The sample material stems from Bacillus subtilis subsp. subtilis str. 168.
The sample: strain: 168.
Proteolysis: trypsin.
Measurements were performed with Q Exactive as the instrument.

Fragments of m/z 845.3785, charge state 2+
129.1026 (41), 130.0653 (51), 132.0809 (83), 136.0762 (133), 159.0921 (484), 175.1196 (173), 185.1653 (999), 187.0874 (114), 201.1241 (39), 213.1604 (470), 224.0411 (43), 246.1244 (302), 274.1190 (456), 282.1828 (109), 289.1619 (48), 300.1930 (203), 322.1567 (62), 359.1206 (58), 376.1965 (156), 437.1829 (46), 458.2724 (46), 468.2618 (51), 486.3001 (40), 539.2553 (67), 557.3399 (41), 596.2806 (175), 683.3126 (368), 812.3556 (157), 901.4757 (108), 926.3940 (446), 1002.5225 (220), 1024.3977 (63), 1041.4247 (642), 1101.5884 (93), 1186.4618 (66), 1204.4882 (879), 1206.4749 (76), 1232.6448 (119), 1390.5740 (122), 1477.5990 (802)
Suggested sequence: VISWYDNESGYSNR
Match probability: 99%
Modified residues: none | Molecular formula: C74H104N20O26 | Matched intensity: 86% | Bond coverage: 12 of 13 | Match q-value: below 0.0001 | Protein: Glyceraldehyde-3-phosphate dehydrogenase 1 (gapA, P09124) | Location: 309-322 | Taxon: Bacillus subtilis | Precursor neutral mass: 1688.742 Da | Order taken from the database: V1-I2
Ion assignments: 175.1196 y1 | 289.1619 y2 | 376.1965 y3 | 539.2553 y4 | 596.2806 y5 | 683.3126 y6 | 812.3556 y7 | 926.3940 y8 | 1041.4247 y9 | 1204.4882 y10 | 1390.5740 y11 | 1477.5990 y12 | 213.1604 b2 | 300.1930 b3 | 1024.3977 y9-NH3 | 282.1828 b3-H2O | 468.2618 b4-H2O | 185.1653 a2 | 201.1241 internal IS | 246.1244 internal SW-CO | 274.1190 internal SW | 359.1206 internal DNE | 437.1829 internal SWY | 136.0762 Imm-Y | 159.0921 Imm-W